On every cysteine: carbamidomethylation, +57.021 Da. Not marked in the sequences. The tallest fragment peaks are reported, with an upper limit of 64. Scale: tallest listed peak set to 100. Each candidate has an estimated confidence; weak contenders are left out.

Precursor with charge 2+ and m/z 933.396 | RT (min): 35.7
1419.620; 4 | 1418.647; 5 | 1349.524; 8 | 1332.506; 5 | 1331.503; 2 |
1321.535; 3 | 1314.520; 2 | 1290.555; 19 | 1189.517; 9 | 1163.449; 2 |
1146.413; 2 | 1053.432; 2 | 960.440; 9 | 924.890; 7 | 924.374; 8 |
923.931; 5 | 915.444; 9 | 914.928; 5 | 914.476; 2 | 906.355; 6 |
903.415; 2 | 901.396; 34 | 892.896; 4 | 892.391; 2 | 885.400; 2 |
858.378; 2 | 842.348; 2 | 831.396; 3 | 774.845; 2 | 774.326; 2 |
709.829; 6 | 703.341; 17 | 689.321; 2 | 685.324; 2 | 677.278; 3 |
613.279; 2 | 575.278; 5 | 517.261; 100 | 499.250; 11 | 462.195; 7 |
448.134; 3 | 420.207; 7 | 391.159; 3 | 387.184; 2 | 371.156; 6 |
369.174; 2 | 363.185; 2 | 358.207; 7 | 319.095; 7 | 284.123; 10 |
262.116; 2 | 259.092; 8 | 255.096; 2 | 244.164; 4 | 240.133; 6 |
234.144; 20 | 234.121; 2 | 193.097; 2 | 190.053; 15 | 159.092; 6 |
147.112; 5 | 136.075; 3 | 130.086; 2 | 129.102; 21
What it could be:
1. [Acetyl]-M[Oxidation]EEKTNDEQWPGESK	very strong
PTMs: acetylation on the N-terminus and oxidation on M1; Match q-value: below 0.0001; Protein match: Eukaryotic initiation factor 4A (A0A7M7Q204); Protein positions: 1-15; Residues the ladder does not order: N6-D7
Ion assignments: y1-H2O+ at 129.102; y1-NH3+ at 130.086; y1+ at 147.112; immonium W at 159.092; b1+ at 190.053; y2+ at 234.144; b2-CH4SO+ at 255.096; EE internal at 259.092; PGE internal at 284.123; b2+ at 319.095; y3+ at 363.185; EEK-H2O internal at 369.174; PGES internal at 371.156; EEK internal at 387.184; y4+ at 420.207; b3+ at 448.134; y5-H2O+ at 499.250; y5+ at 517.261; b5-CH4SO+ at 613.279; b5+ at 677.278; y6-H2O+ at 685.324; y6+ at 703.341; y12++ at 709.829; y7+ at 831.396; b7-CH4SO+ at 842.348; precursor-CH4SO++ at 901.396; b7+ at 906.355; precursor-NH3++ at 924.890; y8+ at 960.440; b9-NH3+ at 1146.413; b9+ at 1163.449; y10+ at 1189.517; y11+ at 1290.555; a10+ at 1321.535; b10-H2O+ at 1331.503; b10-NH3+ at 1332.506; b10+ at 1349.524; y12+ at 1418.647

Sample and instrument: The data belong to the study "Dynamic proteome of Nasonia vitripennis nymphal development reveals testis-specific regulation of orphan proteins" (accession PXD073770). Sample from Nasonia vitripennis. Digest: trypsin. Mass spectrometer used: Q Exactive HF.